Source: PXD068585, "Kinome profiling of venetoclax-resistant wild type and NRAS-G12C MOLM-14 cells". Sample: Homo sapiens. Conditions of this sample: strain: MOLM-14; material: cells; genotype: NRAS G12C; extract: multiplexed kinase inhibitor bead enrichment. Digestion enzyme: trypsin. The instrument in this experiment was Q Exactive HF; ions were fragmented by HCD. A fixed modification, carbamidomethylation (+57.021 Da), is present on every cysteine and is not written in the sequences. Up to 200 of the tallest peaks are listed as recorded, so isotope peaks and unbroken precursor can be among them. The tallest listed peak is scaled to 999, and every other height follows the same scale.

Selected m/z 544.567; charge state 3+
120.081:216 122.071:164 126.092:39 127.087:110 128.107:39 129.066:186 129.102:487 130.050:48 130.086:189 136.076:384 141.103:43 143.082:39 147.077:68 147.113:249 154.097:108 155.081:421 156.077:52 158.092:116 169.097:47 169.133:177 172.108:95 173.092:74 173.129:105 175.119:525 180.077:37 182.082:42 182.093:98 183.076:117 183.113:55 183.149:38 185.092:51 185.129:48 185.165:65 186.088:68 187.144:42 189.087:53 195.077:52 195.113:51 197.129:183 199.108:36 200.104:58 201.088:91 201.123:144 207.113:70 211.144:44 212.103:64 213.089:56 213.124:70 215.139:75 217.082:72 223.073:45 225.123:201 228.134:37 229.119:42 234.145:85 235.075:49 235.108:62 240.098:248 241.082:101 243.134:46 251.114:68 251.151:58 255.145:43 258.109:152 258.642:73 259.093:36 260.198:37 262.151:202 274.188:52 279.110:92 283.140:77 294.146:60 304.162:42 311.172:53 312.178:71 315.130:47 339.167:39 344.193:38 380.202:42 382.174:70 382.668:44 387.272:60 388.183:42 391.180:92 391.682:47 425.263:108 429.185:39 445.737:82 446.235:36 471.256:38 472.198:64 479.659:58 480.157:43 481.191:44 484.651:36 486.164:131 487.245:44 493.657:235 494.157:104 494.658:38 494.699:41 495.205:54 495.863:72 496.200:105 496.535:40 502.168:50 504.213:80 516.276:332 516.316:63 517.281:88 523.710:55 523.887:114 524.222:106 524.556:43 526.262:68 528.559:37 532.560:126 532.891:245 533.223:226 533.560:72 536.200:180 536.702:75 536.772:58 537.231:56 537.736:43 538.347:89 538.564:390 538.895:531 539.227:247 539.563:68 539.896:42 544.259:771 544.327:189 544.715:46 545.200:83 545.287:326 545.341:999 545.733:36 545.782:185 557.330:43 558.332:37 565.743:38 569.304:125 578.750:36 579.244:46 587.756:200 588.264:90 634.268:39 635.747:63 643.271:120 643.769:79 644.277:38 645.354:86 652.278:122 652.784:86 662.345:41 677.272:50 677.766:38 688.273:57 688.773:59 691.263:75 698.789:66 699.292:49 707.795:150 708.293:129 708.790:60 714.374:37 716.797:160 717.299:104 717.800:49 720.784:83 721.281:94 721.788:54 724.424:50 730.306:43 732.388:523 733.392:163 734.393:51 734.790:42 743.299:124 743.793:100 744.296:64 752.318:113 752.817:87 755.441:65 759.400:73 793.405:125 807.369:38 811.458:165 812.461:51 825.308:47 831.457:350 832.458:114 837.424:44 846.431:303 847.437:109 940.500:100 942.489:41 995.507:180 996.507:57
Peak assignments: 129.10 = y1-H2O | 130.09 = y1-NH3 | 136.08 = Y immonium | 147.11 = y1 | 172.11 = a2 | 173.09 = y3-NH3^2 | 182.09 = b2-H2O | 183.08 = b2-NH3 | 200.10 = b2 | 234.15 = y2 | 258.64 = y5^2 | 283.14 = int(PGQ) | 344.19 = y3-H2O | 516.28 = y5 | 517.28 = y5 isotope | 537.23 = y9^2 | 537.74 = y9^2 isotope | 538.56 = p-H2O^3 | 538.90 = p-NH3^3 | 539.23 = p-NH3^3 isotope | 539.56 = p-NH3^3 2nd isotope | 539.90 = p-NH3^3 3rd isotope | 578.75 = y10-H2O^2 | 579.24 = y10-NH3^2 | 587.76 = y10^2 | 643.27 = y11-H2O^2 | 643.77 = y11-H2O^2 isotope | 652.28 = y11^2 | 652.78 = y11^2 isotope | 707.80 = y12-H2O^2 | 708.29 = y12-H2O^2 isotope | 708.79 = y12-H2O^2 2nd isotope | 716.80 = y12^2 | 717.30 = y12^2 isotope | 717.80 = y12^2 2nd isotope | 752.32 = y13^2 | 752.82 = y13^2 isotope
Best hit: QAEETYENIPGQSK with a calcium ion in place of two protons (+37.947 Da) (unlocalised) [good]
Organism: Homo sapiens